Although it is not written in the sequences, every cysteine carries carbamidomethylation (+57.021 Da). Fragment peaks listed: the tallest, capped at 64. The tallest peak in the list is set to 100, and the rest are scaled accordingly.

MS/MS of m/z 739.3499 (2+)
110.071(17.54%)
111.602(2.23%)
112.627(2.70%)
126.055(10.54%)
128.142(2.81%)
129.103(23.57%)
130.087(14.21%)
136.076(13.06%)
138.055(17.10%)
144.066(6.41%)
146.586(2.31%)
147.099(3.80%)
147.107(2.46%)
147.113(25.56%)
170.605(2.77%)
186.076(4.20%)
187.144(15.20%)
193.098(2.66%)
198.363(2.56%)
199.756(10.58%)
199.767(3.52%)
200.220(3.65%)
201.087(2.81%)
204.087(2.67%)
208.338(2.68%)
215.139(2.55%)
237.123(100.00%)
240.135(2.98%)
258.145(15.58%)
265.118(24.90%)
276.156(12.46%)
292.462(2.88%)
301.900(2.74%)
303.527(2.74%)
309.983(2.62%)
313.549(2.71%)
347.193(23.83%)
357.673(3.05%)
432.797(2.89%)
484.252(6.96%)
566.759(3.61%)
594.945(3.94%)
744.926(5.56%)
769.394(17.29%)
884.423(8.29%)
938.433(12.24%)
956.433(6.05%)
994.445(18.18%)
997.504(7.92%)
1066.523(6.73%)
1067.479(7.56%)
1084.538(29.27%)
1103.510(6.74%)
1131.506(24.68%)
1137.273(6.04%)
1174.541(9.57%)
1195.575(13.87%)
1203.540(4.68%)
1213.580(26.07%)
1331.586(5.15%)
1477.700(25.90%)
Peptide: TYESLDREHAEK
Est. probability: 99%
Formula: C62H96N18O24
Precursor mass error: +0.5 ppm
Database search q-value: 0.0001
Source protein: Reticulocalbin-3 (A0A3Q0KJY8)
Location: 71-82
Species: Schistosoma mansoni
Measured neutral mass: 1476.685 Da
Stretches of unproven order: T1-Y2, R7-E8
Annotation: {"110.07": "Imm-H", "129.10": "y1-H2O", "130.09": "y1-NH3", "136.08": "Imm-Y", "147.11": "y1", "201.09": "internal AE", "237.12": "a2", "258.15": "y2-H2O", "265.12": "b2", "276.16": "y2", "347.19": "y3", "484.25": "y4", "769.39": "y6", "884.42": "y7", "994.45": "b8", "997.50": "y8", "1066.52": "y9-H2O", "1084.54": "y9", "1103.51": "a9", "1131.51": "b9", "1195.58": "y10-H2O", "1213.58": "y10", "1331.59": "b11", "1477.70": "precursor"}

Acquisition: Species sampled: Schistosoma mansoni. Sample details: material: esophageal fragment; time: adult, 45 days after mouse infection. Protease used: trypsin.